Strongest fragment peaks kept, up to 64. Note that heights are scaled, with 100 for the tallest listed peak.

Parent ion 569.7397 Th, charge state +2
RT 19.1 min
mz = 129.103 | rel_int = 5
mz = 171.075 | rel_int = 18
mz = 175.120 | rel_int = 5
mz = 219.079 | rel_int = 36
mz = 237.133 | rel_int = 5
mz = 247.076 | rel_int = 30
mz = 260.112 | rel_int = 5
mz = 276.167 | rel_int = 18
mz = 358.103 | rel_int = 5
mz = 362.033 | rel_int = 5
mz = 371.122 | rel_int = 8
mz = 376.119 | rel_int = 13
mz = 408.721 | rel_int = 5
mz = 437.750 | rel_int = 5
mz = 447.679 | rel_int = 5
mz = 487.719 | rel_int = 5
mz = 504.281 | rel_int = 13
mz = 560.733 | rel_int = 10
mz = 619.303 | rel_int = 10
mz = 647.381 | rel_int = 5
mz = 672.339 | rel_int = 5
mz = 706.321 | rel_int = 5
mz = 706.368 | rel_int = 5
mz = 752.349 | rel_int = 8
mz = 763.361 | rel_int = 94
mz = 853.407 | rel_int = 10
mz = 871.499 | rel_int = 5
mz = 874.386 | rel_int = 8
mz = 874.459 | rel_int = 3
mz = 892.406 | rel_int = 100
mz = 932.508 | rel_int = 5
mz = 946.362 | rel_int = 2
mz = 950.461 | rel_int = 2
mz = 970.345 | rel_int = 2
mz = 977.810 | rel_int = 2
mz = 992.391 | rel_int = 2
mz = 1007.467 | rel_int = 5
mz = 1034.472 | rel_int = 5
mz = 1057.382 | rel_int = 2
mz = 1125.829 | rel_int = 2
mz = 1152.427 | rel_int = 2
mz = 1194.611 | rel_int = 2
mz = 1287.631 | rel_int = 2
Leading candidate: DMEGSDLDTR
Chance of being right: 99%
Mods: none
Theoretical neutral mass: 1137.4608 Da
Mass error: +3.5 ppm
Cleavages seen: 6 of 9
Precursor neutral mass: 1137.465 Da
Order taken from the database: D1-M2, G4-S5, L7-D8
Marked peaks:
- y1, 175.120
- a2, 219.079
- b2, 247.076
- y2, 276.167
- b3-H2O, 358.103
- b3, 376.119
- y4, 504.281
- precursor-H2O++, 560.733
- y5, 619.303
- y7, 763.361
- y8-H2O, 874.386
- y8, 892.406
- b9-H2O, 946.362

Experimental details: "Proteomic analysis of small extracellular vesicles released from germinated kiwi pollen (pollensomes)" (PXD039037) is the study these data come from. The sample is from Actinidia chinensis. Sample conditions: material: extracellular vesicles from pollen; treatment: germinated pollen; medium: germination medium (10% sucrose, boric acid, calcium nitrate). Cleaved with trypsin. Analysis was carried out on TripleTOF 6600.